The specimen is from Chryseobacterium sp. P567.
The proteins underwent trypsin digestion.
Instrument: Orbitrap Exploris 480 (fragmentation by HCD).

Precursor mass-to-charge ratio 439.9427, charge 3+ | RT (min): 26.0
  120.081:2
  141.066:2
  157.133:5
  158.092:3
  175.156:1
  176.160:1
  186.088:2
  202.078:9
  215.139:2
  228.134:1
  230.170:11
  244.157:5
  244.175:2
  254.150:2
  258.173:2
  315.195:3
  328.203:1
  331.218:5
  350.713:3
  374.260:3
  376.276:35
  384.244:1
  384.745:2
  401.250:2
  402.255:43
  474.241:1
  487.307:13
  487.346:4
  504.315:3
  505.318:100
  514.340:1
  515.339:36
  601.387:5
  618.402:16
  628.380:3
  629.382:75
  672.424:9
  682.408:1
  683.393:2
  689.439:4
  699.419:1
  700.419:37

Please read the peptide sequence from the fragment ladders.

Precursor: m/z 439.9427; charge: 3+; neutral mass: 1316.806 Da.

y-ion series, C-terminus onward, starting at 19.018 (water plus a proton):
y1 376.276: +357.258 = K(+229.16)
y2 505.318: +129.042 = E
y3 618.402: +113.084 = L/I
y4 689.439: +71.037 = A
The last y ion falls 628.37 short of MH+, which corresponds to a gap that this step does not resolve

b ions: N-terminus first, starting mass one proton (1.007):
b1 331.218: +330.211 = T with the terminal +229.16
b2 402.255: +71.037 = A
b3 515.339: +113.084 = L/I
b4 629.382: +114.043 = N
b5 700.419: +71.037 = A
Difference between MH+ less water and the last b ion: 599.38 = a gap that this step does not resolve

The peptide [TMT6plex]-TAINAIEK[TMT6plex] is the match, with a theoretical mass of 1316.807 Da. The steps do not tell L from I, so the letters chosen there are not shown by the ladders.

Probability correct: 99%
Ions assigned: 505.32 (y2), 629.38 (b4), 402.26 (b2), 700.42 (b5), 515.34 (b3), 376.28 (y1), 618.40 (y3), 487.31 (y2-H2O), 230.17 (cleaved tag), 672.42 (a5), 331.22 (b1), 601.39 (a4), 244.16 (y2-H2O++), 689.44 (y4), 487.35 (a3), 374.26 (a2), 158.09 (NA-CO internal), 186.09 (NA internal), 683.39 (b5-NH3), 228.13 (IN internal), 384.24 (b2-H2O), 682.41 (b5-H2O)